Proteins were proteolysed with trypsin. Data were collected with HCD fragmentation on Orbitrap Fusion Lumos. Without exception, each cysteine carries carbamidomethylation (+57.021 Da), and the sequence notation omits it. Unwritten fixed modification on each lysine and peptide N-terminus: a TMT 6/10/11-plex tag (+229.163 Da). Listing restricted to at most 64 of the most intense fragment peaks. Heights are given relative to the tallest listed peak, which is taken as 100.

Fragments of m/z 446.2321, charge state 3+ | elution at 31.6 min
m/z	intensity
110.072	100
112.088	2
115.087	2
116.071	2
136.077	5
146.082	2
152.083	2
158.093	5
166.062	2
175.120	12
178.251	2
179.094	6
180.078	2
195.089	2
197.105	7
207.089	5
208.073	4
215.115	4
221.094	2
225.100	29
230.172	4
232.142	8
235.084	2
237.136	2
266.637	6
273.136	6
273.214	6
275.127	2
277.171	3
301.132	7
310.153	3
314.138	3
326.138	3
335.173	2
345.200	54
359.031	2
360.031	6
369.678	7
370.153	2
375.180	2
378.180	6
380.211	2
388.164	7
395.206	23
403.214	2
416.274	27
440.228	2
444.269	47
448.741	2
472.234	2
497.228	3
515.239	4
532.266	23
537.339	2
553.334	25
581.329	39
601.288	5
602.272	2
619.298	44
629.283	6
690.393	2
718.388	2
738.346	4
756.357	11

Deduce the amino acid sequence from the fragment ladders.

Precursor neutral mass is 1335.674 Da (m/z 446.2321, charge state 3+).

y series (read from the C-terminus; start 19.018, water plus a proton):
y1 175.120: +156.102 = R
y2 232.142: +57.022 = G
y3 395.206: +163.064 = Y
y4 532.266: +137.060 = H
y5 619.298: +87.032 = S
y6 756.357: +137.059 = H
Gap from the last y ion to MH+: 580.32 = a gap that this step does not resolve

Reading the b ions from the N-terminus, with a proton (1.007) as the start:
b1 345.200: +344.193 = D with the terminal +229.16
b2 444.269: +99.069 = V
b3 581.329: +137.060 = H
b4 718.388: +137.059 = H

DVHHSHYGR matches; calculated mass 1335.664 Da.

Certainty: high
What each peak is: 110.072 [imm. H] | 112.088 [imm. R-NH3] | 136.077 [imm. Y] | 158.093 [y1-NH3] | 175.120 [y1] | 197.105 [int HS-CO] | 207.089 [int HS-H2O] | 215.115 [y2-NH3] | 221.094 [int YG] | 225.100 [int HS] | 230.172 [intact tag] | 232.142 [y2] | 237.136 [int VH] | 266.637 [y4^2] | 273.136 [int HY-CO] | 275.127 [int HH] | 301.132 [int HY] | 310.153 [y5^2] | 345.200 [b1] | 369.678 [y6-H2O^2] | 370.153 [int SHY-H2O] | 378.180 [y3-NH3] | 388.164 [int SHY] | 395.206 [y3] | 403.214 [b5^2] | 416.274 [a2] | 440.228 [p-H2O^3] | 444.269 [b2] | 515.239 [y4-NH3] | 532.266 [y4] | 553.334 [a3] | 581.329 [b3] | 601.288 [y5-H2O] | 602.272 [y5-NH3] | 619.298 [y5] | 690.393 [a4] | 718.388 [b4] | 738.346 [y6-H2O] | 756.357 [y6]